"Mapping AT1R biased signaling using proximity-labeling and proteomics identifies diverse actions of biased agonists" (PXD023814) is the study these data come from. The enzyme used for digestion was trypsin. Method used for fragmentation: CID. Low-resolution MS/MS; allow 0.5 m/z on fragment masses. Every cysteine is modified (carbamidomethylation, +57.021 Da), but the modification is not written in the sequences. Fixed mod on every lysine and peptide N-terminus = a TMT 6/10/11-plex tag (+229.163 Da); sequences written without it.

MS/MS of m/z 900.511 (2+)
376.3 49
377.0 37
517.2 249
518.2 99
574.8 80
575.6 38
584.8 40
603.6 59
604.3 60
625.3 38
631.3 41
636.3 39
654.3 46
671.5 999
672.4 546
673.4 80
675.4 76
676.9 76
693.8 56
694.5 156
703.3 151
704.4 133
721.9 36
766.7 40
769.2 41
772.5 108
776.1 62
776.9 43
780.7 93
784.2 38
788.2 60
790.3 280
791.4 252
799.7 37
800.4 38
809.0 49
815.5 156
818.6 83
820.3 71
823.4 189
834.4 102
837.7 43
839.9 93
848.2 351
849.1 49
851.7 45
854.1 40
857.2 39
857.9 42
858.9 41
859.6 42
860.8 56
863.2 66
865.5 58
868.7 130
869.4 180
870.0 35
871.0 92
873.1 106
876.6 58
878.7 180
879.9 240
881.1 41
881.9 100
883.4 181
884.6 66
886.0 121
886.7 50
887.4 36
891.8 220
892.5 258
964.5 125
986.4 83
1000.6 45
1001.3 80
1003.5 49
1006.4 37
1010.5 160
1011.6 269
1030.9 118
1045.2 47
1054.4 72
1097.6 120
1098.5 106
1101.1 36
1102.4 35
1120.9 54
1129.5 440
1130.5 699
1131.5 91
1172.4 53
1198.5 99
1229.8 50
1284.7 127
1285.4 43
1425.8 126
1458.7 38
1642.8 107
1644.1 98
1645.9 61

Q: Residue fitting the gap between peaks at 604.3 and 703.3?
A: Taking the difference yields 99.0, in agreement with valine (V), residue mass 99.1.

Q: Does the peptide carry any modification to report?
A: No, none to report.

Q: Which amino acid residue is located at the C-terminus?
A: Lysine, i.e. K.

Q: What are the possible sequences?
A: {"TADSVSPLEPPTK": "high"}

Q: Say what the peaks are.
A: y1 376.3 | b3 517.2 | b3 13C 518.2 | b4 604.3 | y4-17 654.3 | y4 671.5 | y4 13C 672.4 | a5 675.4 | b5 703.3 | b6 790.3 | y5 800.4 | b7-18 869.4 | b7 887.4 | b8 1000.6 | y7 1010.5 | y8 1097.6 | y8 13C 1098.5 | b9 1129.5

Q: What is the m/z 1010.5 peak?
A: mz=1010.5; ion=y7; description=the last 7 residues (PLEPPTK), charge 1+

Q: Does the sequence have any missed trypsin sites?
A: The peptide contains none.